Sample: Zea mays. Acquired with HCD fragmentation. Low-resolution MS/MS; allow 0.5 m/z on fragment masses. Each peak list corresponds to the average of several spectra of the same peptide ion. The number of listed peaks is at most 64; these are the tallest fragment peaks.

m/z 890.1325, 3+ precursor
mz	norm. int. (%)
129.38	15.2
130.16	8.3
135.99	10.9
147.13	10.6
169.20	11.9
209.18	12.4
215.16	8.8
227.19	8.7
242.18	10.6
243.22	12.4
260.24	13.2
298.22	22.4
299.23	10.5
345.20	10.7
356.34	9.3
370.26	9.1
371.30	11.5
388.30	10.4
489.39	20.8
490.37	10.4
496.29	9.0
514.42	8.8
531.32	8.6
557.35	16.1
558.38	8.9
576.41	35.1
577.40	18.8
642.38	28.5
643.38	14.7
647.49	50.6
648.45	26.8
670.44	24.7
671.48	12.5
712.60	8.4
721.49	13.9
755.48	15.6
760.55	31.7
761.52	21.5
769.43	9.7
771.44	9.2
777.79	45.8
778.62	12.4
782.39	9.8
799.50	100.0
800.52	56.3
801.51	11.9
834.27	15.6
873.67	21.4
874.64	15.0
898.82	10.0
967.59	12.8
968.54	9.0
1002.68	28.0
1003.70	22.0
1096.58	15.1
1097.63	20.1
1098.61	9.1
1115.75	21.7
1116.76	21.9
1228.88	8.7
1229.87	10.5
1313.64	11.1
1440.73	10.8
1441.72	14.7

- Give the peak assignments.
  147.13 -> y1 +K, 260.24 -> y2 +L, 388.30 -> y3 +Q, 489.39 -> y4 +T, 576.41 -> y5 +S, 647.49 -> y6 +A, 760.55 -> y7 +L, 873.67 -> y8 +L, 1002.68 -> y9 +E, 1115.75 -> y10 +L, 1228.88 -> y11 +L, 209.18 -> b2 +HA, 557.35 -> b5 +ANY, 670.44 -> b6 +L, 799.50 -> b7 +E, 967.59 -> b9 +PA, 1096.58 -> b10 +E, 1440.73 -> b13 +SEQ, 777.79 -> b14(2+) +L, 834.27 -> b15(2+) +L, 898.82 -> b16(2+) +E, 243.22 -> y2-17, 371.30 -> y3-17, 782.39 -> b7-17, 642.38 -> a6, 771.44 -> a7, 648.45 -> y6 M+1, 671.48 -> b6 M+1, 800.52 -> b7 M+1, 874.64 -> y8 M+1, 968.54 -> b9 M+1, 1003.70 -> y9 M+1

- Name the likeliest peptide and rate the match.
  HAANYLEPAESEQLLELLASTQLK
Estimated probability: 0.99

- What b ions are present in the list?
  b2, b5, b6, b7, b9, b10, b13, b14, b15 and b16.

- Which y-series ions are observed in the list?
  y1, y2, y3, y4, y5, y6, y7, y8, y9, y10 and y11.